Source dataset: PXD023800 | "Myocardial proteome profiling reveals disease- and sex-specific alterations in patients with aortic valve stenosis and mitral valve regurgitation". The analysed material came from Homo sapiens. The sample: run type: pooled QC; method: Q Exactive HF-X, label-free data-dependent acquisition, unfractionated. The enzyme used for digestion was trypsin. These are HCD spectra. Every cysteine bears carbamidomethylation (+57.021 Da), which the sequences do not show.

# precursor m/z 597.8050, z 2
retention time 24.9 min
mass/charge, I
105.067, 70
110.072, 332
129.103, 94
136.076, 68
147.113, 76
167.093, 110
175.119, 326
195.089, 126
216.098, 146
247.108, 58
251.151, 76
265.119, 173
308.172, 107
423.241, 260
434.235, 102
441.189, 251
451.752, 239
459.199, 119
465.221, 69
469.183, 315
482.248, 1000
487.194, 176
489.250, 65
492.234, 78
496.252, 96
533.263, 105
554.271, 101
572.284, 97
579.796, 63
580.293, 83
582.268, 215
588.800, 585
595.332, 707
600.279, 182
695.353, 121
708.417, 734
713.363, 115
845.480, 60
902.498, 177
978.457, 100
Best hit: EYGHLLP[Oxidation]GHR
Confidence: 0.70
Also possible: none in contention
Annotated peaks:
y1	175.119
y4	482.248
y5	595.332
y6	708.417
y7	845.480
y7^2+	423.241
y8	902.498
y8^2+	451.752
b4	487.194
b5	600.279
b6	713.363
y4-17	465.221
b4-18	469.183
b5-18	582.268
b6-18	695.353
a2	265.119
a4	459.199
a5	572.284
prec-18^2+	588.800
internal GH-28	167.093
internal GH	195.089
internal HL	251.151
internal GHL	308.172
immonium H	110.072
immonium Y	136.076